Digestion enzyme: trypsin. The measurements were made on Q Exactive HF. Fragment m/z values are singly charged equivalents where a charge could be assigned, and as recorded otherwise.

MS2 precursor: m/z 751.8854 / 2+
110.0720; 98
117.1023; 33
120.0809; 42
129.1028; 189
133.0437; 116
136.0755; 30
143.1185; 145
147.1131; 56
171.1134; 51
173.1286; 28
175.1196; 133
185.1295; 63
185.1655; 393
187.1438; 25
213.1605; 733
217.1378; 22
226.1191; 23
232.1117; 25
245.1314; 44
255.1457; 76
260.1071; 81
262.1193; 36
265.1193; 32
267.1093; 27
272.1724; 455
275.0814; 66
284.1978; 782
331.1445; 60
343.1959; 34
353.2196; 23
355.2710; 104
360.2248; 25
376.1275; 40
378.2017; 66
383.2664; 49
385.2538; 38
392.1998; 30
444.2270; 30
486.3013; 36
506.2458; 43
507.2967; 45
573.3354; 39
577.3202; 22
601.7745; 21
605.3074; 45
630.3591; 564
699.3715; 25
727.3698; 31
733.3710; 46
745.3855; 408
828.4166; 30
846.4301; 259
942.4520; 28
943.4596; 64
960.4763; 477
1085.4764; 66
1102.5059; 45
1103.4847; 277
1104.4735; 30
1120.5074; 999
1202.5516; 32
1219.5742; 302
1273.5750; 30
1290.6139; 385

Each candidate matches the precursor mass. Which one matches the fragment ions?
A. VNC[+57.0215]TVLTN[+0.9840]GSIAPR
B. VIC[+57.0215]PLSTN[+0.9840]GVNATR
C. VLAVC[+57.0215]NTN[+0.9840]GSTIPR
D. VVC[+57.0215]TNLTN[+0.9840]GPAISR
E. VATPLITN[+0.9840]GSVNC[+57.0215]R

Candidate C. Matched b and y ions: 2 for A, 4 for B, 15 for C, 1 for D and 2 for E.

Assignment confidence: firm, 99%
Fragment ions:
  1120.5074 y10
  284.1978 b3
  213.1605 b2
  630.3591 y6
  960.4763 y9
  272.1724 y2
  745.3855 y7
  185.1655 a2
  1290.6139 y12
  1219.5742 y11
  1103.4847 y10-NH3
  846.4301 y8
  143.1185 internal AV-CO
  175.1196 y1
  133.0437 immonium C(cam)
  355.2710 a4
  260.1071 internal VC[+57.0215]
  255.1457 y2-NH3
  275.0814 internal C[+57.0215]N
  185.1295 internal LA
  331.1445 internal AVC[+57.0215]
  171.1134 internal AV
  383.2664 b4
  1102.5059 y10-H2O
  376.1275 internal C[+57.0215]NT
  573.3354 y5
  385.2538 y3
  486.3013 y4
  1202.5516 y11-NH3
  727.3698 y7-H2O
  828.4166 y8-H2O
  444.2270 internal LAVC[+57.0215]
  232.1117 internal VC[+57.0215]-CO
  601.7745 y11-NH3++